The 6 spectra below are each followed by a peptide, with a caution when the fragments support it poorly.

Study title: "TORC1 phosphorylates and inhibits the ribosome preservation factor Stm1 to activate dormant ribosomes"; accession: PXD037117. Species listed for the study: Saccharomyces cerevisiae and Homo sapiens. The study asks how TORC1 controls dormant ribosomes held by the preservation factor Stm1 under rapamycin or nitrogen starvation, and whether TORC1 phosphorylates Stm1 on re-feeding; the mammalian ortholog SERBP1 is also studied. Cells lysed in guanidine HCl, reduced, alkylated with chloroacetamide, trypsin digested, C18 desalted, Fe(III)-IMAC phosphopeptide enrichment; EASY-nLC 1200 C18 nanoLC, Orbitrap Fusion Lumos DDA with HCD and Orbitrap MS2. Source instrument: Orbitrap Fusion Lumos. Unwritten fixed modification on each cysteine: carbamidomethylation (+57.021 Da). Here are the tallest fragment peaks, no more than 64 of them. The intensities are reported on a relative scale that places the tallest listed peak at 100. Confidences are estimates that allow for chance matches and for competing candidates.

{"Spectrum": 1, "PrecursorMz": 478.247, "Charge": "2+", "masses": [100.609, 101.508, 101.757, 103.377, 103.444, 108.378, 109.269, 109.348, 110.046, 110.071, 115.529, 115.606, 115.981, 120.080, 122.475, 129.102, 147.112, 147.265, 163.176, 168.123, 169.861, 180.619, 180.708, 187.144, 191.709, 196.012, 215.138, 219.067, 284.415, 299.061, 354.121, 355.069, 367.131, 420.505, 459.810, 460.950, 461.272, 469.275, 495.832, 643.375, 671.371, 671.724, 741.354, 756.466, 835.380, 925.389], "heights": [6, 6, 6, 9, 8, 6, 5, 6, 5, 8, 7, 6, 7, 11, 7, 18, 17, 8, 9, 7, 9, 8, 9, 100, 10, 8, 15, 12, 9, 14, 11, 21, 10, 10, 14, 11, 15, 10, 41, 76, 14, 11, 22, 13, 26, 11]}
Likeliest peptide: TIS[+79.9663]LSNIK
Confidence: 95%
Interpreted peaks: 147.112 is y1+; 461.272 is y4+; 741.354 is y6+; 215.138 is b2+; 129.102 is y1-H2O+; 643.375 is y6-H3PO4+; 756.466 is y7-H3PO4+; 187.144 is a2+

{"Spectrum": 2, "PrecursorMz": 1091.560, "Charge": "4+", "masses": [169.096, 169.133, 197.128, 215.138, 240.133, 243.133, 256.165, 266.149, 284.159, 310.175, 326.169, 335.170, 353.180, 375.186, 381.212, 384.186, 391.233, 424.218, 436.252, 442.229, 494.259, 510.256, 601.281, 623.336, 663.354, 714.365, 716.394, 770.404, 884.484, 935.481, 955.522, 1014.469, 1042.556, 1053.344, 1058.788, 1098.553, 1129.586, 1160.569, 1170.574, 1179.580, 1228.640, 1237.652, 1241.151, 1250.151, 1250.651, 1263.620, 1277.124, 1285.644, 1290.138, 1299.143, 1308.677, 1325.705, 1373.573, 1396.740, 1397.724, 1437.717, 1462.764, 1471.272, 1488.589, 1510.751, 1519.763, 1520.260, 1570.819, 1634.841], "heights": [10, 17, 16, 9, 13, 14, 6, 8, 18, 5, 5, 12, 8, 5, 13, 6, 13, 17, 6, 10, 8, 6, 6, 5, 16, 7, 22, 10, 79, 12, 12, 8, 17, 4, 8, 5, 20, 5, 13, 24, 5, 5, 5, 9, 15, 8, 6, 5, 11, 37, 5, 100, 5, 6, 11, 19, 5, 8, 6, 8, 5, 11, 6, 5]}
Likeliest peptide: unassigned

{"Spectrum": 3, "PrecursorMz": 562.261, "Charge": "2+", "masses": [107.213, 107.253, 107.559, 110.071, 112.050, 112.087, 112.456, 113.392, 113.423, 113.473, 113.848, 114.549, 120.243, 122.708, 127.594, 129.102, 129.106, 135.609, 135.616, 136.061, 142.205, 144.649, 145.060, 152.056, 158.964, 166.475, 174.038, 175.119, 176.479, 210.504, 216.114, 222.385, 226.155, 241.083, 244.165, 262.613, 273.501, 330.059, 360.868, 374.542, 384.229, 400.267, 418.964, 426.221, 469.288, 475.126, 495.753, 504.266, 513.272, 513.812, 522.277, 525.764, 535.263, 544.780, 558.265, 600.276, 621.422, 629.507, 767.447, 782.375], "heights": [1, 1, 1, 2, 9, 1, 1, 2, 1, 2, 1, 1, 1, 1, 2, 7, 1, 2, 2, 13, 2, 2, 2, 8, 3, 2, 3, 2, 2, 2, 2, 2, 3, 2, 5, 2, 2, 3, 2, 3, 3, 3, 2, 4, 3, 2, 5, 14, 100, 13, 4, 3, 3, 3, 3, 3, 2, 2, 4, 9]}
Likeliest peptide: EEANLS[+79.9663]PKR
Confidence: 99%
Interpreted peaks: 175.119 is y1+; 400.267 is y3+; 469.288 is y4-H3PO4+; 767.447 is y7-H3PO4+; 384.229 is y7-H3PO4++; 241.083 is b2-H2O+; 426.221 is b8-H3PO4++; 513.272 is precursor-H3PO4++; 226.155 is int(PK); 112.087 is imm R-NH3

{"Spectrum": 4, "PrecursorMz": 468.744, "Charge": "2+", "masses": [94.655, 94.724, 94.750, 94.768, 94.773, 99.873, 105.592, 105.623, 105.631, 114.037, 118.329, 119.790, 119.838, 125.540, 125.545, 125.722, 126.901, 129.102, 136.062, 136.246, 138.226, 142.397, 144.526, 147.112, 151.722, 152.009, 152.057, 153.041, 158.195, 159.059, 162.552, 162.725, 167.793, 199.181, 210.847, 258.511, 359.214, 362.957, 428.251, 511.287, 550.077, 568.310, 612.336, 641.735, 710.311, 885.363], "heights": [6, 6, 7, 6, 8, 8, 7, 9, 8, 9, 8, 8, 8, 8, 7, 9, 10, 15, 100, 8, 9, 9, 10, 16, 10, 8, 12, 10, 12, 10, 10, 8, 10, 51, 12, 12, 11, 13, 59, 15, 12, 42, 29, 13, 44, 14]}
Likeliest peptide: LLTT[+79.9663]PPSK
Confidence: 90%
Other contenders: LLT[+79.9663]TPPSK (5%)
Interpreted peaks (best match): 147.112 is y1+; 428.251 is y4+; 710.311 is y6+; 129.102 is y1-H2O+; 511.287 is y5-H3PO4+; 612.336 is y6-H3PO4+; 199.181 is a2+

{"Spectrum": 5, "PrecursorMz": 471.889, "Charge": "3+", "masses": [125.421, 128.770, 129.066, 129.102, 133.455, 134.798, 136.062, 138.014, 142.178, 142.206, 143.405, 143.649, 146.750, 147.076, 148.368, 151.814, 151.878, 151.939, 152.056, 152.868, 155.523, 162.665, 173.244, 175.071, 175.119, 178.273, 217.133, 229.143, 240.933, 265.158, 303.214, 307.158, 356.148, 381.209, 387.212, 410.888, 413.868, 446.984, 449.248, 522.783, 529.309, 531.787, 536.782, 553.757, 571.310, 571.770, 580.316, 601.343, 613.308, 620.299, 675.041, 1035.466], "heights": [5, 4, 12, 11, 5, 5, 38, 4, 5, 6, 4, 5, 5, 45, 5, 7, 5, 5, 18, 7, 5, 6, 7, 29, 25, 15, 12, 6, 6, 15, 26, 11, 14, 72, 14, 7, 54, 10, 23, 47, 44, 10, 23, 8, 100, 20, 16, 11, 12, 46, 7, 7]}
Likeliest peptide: SSPFERT[+79.9663]PEKR
Confidence: 99%
Interpreted peaks: 175.119 is y1+; 303.214 is y2+; 529.309 is y4+; 265.158 is y4++; 571.770 is y8++; 620.299 is y9++; 413.868 is y9+++; 175.071 is b2+; 449.248 is y7-H3PO4++; 522.783 is y8-H3PO4++; 571.310 is y9-H3PO4++; 147.076 is a2+

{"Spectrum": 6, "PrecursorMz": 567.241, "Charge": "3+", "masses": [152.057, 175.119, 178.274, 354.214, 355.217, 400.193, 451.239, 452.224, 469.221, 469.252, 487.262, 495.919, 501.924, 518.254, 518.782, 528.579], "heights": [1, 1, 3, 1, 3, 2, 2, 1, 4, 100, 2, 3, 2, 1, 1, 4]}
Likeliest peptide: not identified